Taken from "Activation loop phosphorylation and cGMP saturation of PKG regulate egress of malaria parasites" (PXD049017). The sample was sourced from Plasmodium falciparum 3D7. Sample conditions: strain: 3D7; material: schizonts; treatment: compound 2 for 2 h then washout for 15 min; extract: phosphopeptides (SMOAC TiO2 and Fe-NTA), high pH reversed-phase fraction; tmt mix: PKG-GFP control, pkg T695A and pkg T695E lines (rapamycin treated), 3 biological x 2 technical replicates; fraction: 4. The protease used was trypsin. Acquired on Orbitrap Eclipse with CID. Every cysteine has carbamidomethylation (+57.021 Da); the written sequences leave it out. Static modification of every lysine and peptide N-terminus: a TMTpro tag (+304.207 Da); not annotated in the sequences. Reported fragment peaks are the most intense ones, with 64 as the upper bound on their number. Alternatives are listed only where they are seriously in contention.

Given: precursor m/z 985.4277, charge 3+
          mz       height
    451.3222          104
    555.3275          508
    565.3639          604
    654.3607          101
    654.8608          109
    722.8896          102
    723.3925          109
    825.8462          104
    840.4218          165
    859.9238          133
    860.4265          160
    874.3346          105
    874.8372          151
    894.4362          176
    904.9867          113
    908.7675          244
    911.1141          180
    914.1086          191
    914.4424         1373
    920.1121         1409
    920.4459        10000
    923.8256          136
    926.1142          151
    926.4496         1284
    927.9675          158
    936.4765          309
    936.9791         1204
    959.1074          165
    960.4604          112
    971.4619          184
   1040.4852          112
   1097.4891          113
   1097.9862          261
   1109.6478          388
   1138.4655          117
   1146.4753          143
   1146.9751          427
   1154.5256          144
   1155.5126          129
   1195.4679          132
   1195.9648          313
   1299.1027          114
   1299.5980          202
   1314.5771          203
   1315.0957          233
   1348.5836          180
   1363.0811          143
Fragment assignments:
y1 451.3222
b4++ 555.3275
y2 565.3639
b6-H3PO4++ 654.3607
b6-H3PO4++ iso1 654.8608
b7-H3PO4++ 722.8896
b7-H3PO4++ iso1 723.3925
y4 840.4218
b9-H3PO4++ 859.9238
b9-H3PO4++ iso1 860.4265
y11-H3PO4++ 874.3346
y11-H3PO4++ iso1 874.8372
y5 971.4619
y6-H3PO4 1040.4852
b4 1109.6478
y6 1138.4655
b13-H3PO4++ 1146.4753
y7-H3PO4 1154.5256
b13++ 1195.4679
b13++ iso1 1195.9648
Likeliest peptide: QKEDS[Phospho]EHCNS[Phospho]MCDNK
Reliability: 90%
Alternative assignments: none close
Modified residues: phosphorylation on S5 and phosphorylation on S10 | Share of listed intensity explained: 17% | Bond coverage: 6 of 14 | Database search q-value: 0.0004 | Protein: Protein phosphatase PPM12, putative (PF3D7_0704800, Q8IC22) | Organism: Plasmodium falciparum | Precursor neutral mass: 2953.261 Da